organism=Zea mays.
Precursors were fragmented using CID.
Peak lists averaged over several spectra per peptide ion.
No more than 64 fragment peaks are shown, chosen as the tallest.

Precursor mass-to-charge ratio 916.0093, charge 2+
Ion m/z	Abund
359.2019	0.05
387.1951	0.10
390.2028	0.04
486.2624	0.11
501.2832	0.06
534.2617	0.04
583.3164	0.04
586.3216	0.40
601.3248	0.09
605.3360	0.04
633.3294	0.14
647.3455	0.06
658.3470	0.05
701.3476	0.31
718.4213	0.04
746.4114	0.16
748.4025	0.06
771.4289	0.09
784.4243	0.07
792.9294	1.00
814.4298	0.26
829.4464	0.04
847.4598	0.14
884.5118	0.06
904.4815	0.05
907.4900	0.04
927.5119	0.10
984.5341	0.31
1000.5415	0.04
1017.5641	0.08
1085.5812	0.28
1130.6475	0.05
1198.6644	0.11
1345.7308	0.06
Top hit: FVPAAFLTGLLDPVQSR
Estimated confidence: 99%
Intensity explained: 88% | Bond coverage: 10 of 16
Peaks accounted for: 387.1951 -> int. PAAF | 390.2028 -> y3 | 486.2624 -> b5 | 586.3216 -> y5 | 601.3248 -> int. PAAFLT | 605.3360 -> a6 | 633.3294 -> b6 | 701.3476 -> y6 | 718.4213 -> a7 | 746.4114 -> b7 | 784.4243 -> y15-NH3^2 | 792.9294 -> y15^2 | 814.4298 -> y7 | 829.4464 -> b8-H2O | 847.4598 -> b8 | 904.4815 -> b9 | 907.4900 -> precursor-NH3^2 | 927.5119 -> y8 | 984.5341 -> y9 | 1017.5641 -> b10 | 1085.5812 -> y10 | 1130.6475 -> b11 | 1198.6644 -> y11 | 1345.7308 -> y12